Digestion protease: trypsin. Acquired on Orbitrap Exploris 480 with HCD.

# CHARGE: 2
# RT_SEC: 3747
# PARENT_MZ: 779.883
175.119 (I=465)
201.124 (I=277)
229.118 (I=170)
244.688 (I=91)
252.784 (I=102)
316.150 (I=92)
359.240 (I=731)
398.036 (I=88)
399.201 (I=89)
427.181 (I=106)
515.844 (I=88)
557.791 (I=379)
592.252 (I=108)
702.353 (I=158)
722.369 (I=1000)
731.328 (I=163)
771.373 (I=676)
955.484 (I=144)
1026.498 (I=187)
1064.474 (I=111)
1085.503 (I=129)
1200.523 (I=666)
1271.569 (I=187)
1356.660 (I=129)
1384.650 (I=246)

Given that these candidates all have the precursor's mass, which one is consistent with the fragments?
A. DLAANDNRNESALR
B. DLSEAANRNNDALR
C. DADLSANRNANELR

Best fit: B
Totals of matched b and y ions: 7 for A, 11 for B and 4 for C.

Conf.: confident, 99%
What each peak is:
| m/z | ion |
|---|---|
| 175.119 | y1 |
| 359.240 | y3 |
| 702.353 | y6 |
| 557.791 | y10++ |
| 722.369 | y13++ |
| 229.118 | b2 |
| 316.150 | b3 |
| 1085.503 | b10 |
| 1200.523 | b11 |
| 1271.569 | b12 |
| 1384.650 | b13 |
| 1026.498 | y9-NH3 |
| 427.181 | b4-H2O |
| 592.252 | b11-NH3++ |
| 201.124 | a2 |
| 1356.660 | a13 |
| 771.373 | prec-NH3++ |